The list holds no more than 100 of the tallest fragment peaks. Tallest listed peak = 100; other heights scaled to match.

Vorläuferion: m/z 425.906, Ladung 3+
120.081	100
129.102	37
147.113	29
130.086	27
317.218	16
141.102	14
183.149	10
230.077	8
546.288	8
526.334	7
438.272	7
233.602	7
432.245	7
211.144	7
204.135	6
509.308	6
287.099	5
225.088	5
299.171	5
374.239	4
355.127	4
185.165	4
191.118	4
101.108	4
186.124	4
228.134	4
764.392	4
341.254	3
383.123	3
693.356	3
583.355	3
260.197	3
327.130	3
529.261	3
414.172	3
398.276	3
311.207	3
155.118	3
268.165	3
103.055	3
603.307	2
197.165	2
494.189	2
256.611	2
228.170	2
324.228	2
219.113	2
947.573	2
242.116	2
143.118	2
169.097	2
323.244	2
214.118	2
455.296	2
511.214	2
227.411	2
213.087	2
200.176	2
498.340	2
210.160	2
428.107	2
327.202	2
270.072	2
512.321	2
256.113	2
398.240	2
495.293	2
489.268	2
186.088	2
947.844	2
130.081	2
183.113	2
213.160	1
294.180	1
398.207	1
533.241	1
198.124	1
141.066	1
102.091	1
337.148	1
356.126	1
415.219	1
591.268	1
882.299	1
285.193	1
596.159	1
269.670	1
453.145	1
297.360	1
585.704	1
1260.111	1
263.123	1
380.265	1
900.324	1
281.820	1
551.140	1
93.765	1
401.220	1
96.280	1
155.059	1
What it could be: {"[Carbamidomethyl]-KVINAFNDGLK": "possible", "K[Carbamidomethyl]VINAFNDGLK": "unlikely"}
Measured neutral mass: 1274.696 Da
What each peak is (best match): 101.108 (immonium K) | 120.081 (immonium F) | 129.102 (y1-H2O) | 130.086 (y1-NH3) | 147.113 (y1) | 185.165 (int VI-CO) | 186.088 (int NA) | 186.124 (b1) | 191.118 (int AF-CO) | 213.160 (int VI) | 219.113 (int AF) | 228.134 (int IN) | 230.077 (int ND) | 260.197 (y2) | 268.165 (b2-NH3) | 285.193 (b2) | 287.099 (int NDG) | 299.171 (int INA) | 317.218 (y3) | 327.202 (int VIN) | 380.265 (b3-H2O) | 398.240 (int VINA) | 398.276 (b3) | 415.219 (y4-NH3) | 432.245 (y4) | 495.293 (b4-NH3) | 512.321 (b4) | 529.261 (y5-NH3) | 546.288 (y5) | 583.355 (b5) | 693.356 (y6) | 764.392 (y7)

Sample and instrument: The analysed material came from Rattus norvegicus. CSF EVs isolated by size-exclusion columns, lysed in RIPA, chloroform/methanol precipitated, reduced, alkylated, trypsin digested, C18 desalted; nanoLC-MS/MS on Q Exactive HF-X with HCD, label-free quantitation, triplicate injections. Recorded for this sample: strain: Wistar; material: cerebrospinal fluid extracellular vesicles; extract: size-exclusion EV isolation, RIPA lysis, tryptic digest. Cleaved with trypsin. Acquisition instrument: Q Exactive HF-X.